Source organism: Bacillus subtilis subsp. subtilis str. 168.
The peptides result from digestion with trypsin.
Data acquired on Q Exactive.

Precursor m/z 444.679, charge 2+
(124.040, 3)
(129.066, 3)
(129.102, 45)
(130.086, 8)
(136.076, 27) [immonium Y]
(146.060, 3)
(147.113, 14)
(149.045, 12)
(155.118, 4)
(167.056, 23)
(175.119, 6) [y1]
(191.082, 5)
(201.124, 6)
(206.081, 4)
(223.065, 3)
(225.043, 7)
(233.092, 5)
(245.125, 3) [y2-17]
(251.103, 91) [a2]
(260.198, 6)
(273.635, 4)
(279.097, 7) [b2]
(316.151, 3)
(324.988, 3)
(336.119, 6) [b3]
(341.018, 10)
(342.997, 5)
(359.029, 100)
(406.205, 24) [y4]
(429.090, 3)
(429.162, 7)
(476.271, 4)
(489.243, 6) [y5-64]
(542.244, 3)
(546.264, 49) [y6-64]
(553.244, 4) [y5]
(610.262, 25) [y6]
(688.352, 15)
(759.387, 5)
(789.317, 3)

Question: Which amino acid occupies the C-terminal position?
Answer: Arginine, i.e. R.

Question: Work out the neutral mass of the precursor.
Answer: By the relation M = (m/z − 1.00728) × 2, M is 887.343 Da.

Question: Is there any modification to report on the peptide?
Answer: The answer is yes: oxidation on M4.

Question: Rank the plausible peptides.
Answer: DYGM[+15.9949]GSSR
ID confidence: almost certain
Next best: none

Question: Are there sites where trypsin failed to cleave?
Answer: None were missed.